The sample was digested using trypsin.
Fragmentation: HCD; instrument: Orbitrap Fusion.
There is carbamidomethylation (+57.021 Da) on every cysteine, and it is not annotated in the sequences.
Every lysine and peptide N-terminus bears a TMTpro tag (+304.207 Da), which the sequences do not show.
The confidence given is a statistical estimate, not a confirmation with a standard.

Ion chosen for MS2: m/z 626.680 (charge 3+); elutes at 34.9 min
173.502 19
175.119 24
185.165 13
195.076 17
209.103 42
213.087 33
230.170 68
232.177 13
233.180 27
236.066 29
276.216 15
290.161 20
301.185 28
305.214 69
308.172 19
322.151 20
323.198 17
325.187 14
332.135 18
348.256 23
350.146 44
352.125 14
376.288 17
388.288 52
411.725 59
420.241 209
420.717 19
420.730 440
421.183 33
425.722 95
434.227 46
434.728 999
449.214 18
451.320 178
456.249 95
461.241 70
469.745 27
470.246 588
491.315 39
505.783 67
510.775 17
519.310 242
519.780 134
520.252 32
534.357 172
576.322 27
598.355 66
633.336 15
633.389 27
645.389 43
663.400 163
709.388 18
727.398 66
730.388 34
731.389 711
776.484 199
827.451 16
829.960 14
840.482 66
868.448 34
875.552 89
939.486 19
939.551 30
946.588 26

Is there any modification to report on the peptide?
Yes. The peptide carries the following: oxidation on M10.

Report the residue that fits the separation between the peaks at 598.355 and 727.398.
A residue mass of 129.043, that of glutamate (E), matches the observed gap of 129.043.

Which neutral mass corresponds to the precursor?
1877.018 Da, found by subtracting 1.00728 from the m/z and multiplying the difference by 3.

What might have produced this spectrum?
DVPDHAVLEM(ox)K
Probability correct: 0.99

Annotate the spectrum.
y1 451.32, y2 598.36, y3 727.40, y4 840.48, y5 939.55, b1 420.24, b2 519.31, b4 731.39, b5 868.45, b5(2+) 434.73, b6 939.49, b6(2+) 470.25, b7(2+) 519.78, b8(2+) 576.32, y2-64 534.36, y3-64 663.40, y3-18 709.39, y4-64 776.48, y5-64 875.55, y6-64 946.59, b5-18(2+) 425.72, b6-18(2+) 461.24, b7-18(2+) 510.78, a2 491.32, int(HA) 209.10, int(PD) 213.09, int(HAV) 308.17, int(PDH) 350.15, int(PDHA) 421.18, int(VPDH) 449.21, int(PDHAV) 520.25, int(PDHAVL) 633.34, intact tag 305.21

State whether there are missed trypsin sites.
Missed cleavages: none.